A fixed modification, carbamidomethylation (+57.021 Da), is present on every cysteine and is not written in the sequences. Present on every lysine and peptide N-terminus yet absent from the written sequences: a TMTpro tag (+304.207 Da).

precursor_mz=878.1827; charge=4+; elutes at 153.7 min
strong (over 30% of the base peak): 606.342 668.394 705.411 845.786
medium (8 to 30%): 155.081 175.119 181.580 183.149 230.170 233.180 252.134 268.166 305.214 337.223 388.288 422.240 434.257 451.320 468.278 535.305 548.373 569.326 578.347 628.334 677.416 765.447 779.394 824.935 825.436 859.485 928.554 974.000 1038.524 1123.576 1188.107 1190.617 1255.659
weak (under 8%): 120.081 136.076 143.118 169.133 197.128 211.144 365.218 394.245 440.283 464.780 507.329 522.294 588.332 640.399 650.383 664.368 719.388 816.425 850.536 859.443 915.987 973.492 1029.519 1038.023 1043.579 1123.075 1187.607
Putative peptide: ETAVPGPLGIEDIS(+79.97)PNLS(+79.97)PDDKSFSR
Match probability: 90%
Could also be: nothing close
Formula: C135[13C]14H241N33[15N]4O55P2 | Explained intensity: 51% | Bond coverage: 9 of 25 | Protein: TP53-binding protein 1 (TP53BP1, Q12888) | Location: 1413-1438 | Neutral mass: 3508.702 Da | Residues the ladder does not order: P5-G6, P7-S18, P19-D20, K22-S25
Interpreted peaks: 120.081 = imm. F, 175.119 = y1, 252.134 = internal PGP, 268.166 = internal AVP, 305.214 = cleaved tag, 365.218 = internal PGPL, 422.240 = internal PGPLG, 434.257 = b1, 464.780 = y5++, 522.294 = y6++, 535.305 = b2, 578.347 = a3, 588.332 = b3-H2O, 606.342 = b3, 628.334 = y8++, 677.416 = a4, 705.411 = b4, 719.388 = y10-H3PO4++, 824.935 = y12-H3PO4++, 825.436 = y12-H3PO4++ iso1, 859.485 = b6, 928.554 = y5, 1043.579 = y6, 1255.659 = y8

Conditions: The specimen is from Homo sapiens. The sample: material: cortical organoids. Digestion enzyme: trypsin. Note that the data were acquired on Orbitrap Fusion Lumos with HCD fragmentation.